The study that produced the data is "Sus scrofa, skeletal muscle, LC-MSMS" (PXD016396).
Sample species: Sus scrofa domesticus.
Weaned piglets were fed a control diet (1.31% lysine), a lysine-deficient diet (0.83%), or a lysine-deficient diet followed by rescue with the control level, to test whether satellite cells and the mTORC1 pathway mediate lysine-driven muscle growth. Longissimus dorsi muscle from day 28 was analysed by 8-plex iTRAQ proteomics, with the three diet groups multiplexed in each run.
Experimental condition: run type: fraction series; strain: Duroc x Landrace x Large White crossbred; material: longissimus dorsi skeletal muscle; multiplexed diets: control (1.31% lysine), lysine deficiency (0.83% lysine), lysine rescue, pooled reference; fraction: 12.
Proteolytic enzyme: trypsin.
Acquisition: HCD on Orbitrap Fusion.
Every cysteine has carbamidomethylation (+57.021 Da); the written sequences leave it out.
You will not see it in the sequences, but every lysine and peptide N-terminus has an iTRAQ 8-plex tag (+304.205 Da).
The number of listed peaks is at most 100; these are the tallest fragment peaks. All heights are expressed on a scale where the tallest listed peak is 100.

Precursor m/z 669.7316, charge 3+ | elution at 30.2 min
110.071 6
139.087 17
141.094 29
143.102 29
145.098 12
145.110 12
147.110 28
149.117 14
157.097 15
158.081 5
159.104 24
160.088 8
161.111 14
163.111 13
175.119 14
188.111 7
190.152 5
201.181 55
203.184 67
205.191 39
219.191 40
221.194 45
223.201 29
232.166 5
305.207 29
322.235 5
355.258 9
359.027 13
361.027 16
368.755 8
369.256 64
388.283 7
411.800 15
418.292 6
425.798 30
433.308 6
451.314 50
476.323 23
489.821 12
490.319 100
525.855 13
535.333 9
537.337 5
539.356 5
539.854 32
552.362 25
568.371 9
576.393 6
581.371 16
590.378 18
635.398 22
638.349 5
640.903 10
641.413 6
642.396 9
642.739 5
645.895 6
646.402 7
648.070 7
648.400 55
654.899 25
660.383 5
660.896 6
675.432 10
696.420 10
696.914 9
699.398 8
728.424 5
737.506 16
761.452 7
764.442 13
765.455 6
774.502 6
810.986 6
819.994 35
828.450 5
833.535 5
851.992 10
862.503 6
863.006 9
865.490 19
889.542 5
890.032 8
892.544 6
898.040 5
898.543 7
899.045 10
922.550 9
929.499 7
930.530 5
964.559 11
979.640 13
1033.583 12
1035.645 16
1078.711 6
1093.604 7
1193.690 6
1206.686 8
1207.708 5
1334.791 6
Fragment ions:
451.31	y1 +K
552.36	y2 +T
699.40	y3 +M(ox)
828.45	y4 +E
929.50	y5 +T
737.51	b1 +K
369.26	b1²⁺
425.80	b2²⁺ +L
979.64	b3 +E
490.32	b3²⁺
1078.71	b4 +V
539.85	b4²⁺
590.38	b5²⁺ +T
654.90	b6²⁺ +E
728.42	b7²⁺ +M(ox)
433.31	y1-H2O
535.33	y2-NH3
635.40	y3-CH4SO
764.44	y4-CH4SO
865.49	y5-CH4SO
964.56	y6-CH4SO
1093.60	y7-CH4SO
1206.69	y8-CH4SO
581.37	b5-H2O²⁺
645.90	b6-H2O²⁺
646.40	b6-NH3²⁺
648.40	p-CH4SO³⁺
Sequence: KLEVTEM(ox)TK
ID confidence: 99%
Modified residues: oxidation on M7
Theoretical neutral mass: 2006.1850 Da
Bond coverage: 8 of 8
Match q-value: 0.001
Precursor neutral mass: 2006.173 Da
Residues the ladder does not order: none